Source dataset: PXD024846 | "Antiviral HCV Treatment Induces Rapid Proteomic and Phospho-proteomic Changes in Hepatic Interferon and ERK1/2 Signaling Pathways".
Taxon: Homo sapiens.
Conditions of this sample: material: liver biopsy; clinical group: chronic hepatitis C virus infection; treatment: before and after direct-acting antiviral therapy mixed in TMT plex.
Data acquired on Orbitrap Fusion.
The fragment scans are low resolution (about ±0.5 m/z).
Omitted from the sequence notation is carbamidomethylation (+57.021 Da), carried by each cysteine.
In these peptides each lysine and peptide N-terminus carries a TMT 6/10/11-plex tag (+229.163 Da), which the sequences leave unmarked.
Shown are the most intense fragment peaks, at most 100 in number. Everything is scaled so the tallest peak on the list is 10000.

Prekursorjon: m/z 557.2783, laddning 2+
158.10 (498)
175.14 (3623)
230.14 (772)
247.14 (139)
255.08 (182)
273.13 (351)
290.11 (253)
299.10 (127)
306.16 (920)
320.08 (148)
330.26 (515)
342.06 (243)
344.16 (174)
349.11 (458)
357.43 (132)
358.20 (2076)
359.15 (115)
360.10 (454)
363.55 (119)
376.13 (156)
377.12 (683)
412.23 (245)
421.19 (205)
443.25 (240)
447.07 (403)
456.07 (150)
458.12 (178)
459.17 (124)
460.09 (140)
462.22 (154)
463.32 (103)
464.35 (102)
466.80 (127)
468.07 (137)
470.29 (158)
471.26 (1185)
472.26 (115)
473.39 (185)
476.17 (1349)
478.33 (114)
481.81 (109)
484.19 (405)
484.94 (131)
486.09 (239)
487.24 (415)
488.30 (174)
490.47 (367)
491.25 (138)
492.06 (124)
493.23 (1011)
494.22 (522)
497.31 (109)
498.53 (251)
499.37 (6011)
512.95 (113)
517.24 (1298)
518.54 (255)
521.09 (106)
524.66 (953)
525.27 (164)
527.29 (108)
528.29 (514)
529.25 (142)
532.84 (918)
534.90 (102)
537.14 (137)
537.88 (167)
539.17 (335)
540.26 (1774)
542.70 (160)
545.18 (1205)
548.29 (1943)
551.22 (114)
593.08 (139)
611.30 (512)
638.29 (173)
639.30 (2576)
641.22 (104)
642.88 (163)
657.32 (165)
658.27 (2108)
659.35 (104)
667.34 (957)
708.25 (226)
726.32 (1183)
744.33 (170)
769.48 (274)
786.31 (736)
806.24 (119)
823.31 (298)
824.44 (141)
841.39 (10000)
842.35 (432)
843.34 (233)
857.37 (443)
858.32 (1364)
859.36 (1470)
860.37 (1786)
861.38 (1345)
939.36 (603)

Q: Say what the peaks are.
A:
158.10 y_1-NH3+
175.14 y_1+
290.11 y_2+
330.26 a_1+
358.20 b_1+
360.10 y_3-NH3+
377.12 y_3+
443.25 a_2+
471.26 b_2+
472.26 b_2+ 13C
476.17 y_4+
540.26 b_3-H3PO4+
545.18 y_5-H3PO4+
548.29 prec-H2O++
639.30 b_4-H3PO4+
658.27 y_6-H3PO4+
659.35 y_6-H3PO4+ 13C
726.32 b_5-H3PO4+
841.39 b_6-H3PO4+
842.35 b_6-H3PO4+ 13C
939.36 b_6+

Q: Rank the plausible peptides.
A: QLS(+79.97)VSDR, firm, 99%

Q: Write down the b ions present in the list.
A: b1, b2 and b6.

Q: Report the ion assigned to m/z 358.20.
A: It is b_1+ at m/z 358.20: the first residue (Q), charge 1+.

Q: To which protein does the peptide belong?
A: Ubiquitin carboxyl-terminal hydrolase 24 (USP24, Q9UPU5), residues 1297 to 1303.

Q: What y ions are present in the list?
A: y1, y2, y3 and y4.